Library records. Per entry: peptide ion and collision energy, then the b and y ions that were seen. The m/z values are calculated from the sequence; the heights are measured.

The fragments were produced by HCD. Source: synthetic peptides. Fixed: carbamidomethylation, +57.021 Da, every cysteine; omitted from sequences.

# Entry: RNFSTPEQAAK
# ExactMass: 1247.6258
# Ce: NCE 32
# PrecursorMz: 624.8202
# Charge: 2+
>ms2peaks
147.1128 48 <y1>
218.1499 47 <y2>
289.1870 27 <y3>
352.1797 6 <b6^2>
416.2140 2 <y8^2>
416.7010 14 <b7^2>
417.2456 11 <y4>
418.2197 6 <b3>
480.7303 16 <b8^2>
505.2518 9 <b4>
516.2489 20 <b9^2>
606.2994 100 <b5>
643.3409 17 <y6>
744.3887 2 <y7>
831.4207 3 <y8>
832.3948 84 <b7>
960.4534 36 <b8>
978.4891 2 <y9>
1031.4905 30 <b9>
1092.5320 3 <y10>
1102.5276 27 <b10>
END

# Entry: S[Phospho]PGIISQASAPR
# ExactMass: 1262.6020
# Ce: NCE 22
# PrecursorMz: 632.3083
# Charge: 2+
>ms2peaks
175.1190 2 <y1>
265.0584 6 <b2>
272.1717 14 <y2>
322.0799 7 <b3>
343.2088 8 <y3>
430.2408 8 <y4>
435.1639 35 <b4>
471.7720 4 <y9^2>
500.2827 5 <y10^2>
501.2780 10 <y5>
548.2480 13 <b5>
548.8091 8 <y11^2>
629.3365 9 <y6>
716.3686 61 <y7>
829.4526 100 <y8>
942.5367 17 <y9>
992.4448 3 <b10>
999.5582 4 <y10>
END

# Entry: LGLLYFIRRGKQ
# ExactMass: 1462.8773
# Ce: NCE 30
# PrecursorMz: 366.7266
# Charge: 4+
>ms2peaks
171.1128 6 <b2>
379.2432 2 <y6^2>
394.2365 2 <y9^3>
452.7774 9 <y7^2>
534.3091 57 <y8^2>
590.8511 100 <y9^2>
END